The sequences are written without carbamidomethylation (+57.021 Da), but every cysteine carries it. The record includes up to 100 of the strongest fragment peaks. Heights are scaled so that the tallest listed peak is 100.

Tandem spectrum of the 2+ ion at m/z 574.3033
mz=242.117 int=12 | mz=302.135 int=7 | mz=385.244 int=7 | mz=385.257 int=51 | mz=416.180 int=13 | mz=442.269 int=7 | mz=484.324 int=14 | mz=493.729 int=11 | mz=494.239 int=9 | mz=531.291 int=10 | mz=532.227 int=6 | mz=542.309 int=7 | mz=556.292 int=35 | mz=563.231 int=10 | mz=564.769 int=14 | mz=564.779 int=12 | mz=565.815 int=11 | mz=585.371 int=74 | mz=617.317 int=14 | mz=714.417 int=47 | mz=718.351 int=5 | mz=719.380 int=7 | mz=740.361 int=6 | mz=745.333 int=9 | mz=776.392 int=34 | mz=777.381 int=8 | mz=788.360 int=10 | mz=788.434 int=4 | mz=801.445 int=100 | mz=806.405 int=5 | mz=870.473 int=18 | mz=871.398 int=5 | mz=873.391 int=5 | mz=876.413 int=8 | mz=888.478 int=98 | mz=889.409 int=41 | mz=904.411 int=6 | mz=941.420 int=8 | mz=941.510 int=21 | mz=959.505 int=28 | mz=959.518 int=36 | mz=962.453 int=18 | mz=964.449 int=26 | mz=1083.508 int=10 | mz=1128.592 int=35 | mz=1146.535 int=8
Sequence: STASSETVLPR
Certainty: 99%
Alternatives: none in contention
Chemical formula: C47H82N14O19
Theoretical neutral mass: 1146.5881 Da
Mass error: +3.5 ppm
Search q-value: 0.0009
Order not shown by the fragments: S1-T2, L9-R11
Annotated peaks:
242.117 b3-H2O
385.257 y3
416.180 b5-H2O
484.324 y4
563.231 b6
585.371 y5
714.417 y6
745.333 b8-H2O
801.445 y7
870.473 y8-H2O
888.478 y8
941.510 y9-H2O
959.518 y9

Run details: Septimatrevirus and Pbunavirus phages were isolated and characterized for host range against carbapenem-resistant Pseudomonas aeruginosa, cytotoxicity and cocktail stability. Proteomics was used to characterize a purified phage preparation (virion proteins); a single run is deposited. The protease used was trypsin. Data were collected on timsTOF HT.